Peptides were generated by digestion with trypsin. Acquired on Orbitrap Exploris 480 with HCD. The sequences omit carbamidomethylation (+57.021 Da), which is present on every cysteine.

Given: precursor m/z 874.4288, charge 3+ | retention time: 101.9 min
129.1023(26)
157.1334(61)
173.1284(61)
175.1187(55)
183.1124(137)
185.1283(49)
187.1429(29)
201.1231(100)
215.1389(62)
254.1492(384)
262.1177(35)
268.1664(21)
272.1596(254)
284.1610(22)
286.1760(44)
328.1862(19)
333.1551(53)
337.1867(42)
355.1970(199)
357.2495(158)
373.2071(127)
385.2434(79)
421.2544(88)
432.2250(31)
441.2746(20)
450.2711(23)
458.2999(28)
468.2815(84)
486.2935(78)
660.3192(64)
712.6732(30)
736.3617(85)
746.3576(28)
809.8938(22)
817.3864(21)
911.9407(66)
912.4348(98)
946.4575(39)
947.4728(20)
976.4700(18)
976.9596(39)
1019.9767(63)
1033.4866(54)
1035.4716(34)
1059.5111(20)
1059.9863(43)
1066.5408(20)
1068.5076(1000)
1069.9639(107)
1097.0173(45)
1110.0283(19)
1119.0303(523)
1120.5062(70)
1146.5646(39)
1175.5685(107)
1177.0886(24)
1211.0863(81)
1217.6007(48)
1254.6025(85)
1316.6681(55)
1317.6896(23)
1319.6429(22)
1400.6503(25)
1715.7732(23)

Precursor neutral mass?
Result 2620.265 Da; calc: (m/z − 1.00728) × 3.

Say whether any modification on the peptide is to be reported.
Negative.

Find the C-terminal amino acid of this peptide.
Arginine [R].

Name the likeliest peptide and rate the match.
ISAITPSEGFALDRQPSDEADVFR
Match probability: 0.99

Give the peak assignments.
157.1334 is internal AI-CO | 173.1284 is a2 | 175.1187 is y1 | 183.1124 is b2-H2O | 185.1283 is internal AI | 187.1429 is internal IT-CO | 201.1231 is b2 | 215.1389 is internal IT | 254.1492 is b3-H2O | 268.1664 is internal AIT-H2O | 272.1596 is b3 | 286.1760 is internal AIT | 357.2495 is a4 | 373.2071 is internal SAIT | 385.2434 is b4 | 421.2544 is y3 | 458.2999 is a5 | 468.2815 is b5-H2O | 486.2935 is b5 | 660.3192 is y11++ | 736.3617 is y6 | 809.8938 is y14++ | 911.9407 is y16++ | 912.4348 is y16++ M+1 | 976.4700 is y17++ | 1019.9767 is y18++ | 1035.4716 is y9 | 1059.9863 is y19-NH3++ | 1068.5076 is y19++ | 1110.0283 is y20-H2O++ | 1119.0303 is y20++ | 1175.5685 is y21++ | 1211.0863 is y22++ | 1254.6025 is y23++ | 1319.6429 is y11